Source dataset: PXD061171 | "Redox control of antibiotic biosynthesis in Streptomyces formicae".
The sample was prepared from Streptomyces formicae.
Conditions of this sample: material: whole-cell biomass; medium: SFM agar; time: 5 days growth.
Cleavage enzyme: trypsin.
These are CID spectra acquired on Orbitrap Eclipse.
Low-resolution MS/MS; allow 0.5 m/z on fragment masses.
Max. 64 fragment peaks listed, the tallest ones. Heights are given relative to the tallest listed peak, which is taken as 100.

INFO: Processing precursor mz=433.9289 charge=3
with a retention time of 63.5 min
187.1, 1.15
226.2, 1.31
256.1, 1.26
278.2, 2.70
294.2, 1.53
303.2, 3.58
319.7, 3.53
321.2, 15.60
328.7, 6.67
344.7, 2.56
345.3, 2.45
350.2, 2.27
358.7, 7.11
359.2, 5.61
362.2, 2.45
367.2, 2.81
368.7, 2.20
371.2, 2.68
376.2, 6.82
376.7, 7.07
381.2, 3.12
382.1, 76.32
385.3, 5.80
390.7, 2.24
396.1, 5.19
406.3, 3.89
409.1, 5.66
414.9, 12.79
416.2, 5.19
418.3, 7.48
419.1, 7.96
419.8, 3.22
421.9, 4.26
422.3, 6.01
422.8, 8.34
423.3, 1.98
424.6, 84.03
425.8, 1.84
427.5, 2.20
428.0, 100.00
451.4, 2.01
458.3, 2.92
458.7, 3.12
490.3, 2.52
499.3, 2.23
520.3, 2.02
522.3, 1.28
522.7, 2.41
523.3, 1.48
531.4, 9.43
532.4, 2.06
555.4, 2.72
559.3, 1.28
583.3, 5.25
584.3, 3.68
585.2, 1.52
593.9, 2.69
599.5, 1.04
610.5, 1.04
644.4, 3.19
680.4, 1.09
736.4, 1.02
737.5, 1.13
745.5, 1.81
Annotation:
ion	m/z
y3	303.2
y5	531.4
y6	644.4
b2	555.4
p-H2O+++	428.0
y5 isotope	532.4
Interpretation: [TMTpro]-LHTILDGAR (prob. 0.90)
Calculated monoisotopic mass: 1298.7631 Da | Mass error: +1.3 ppm | Bonds covered: 4 of 8 | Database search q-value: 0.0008 | Observed mass: 1298.765 Da | Residues the ladder does not order: L1-H2, L5-D6, G7-R9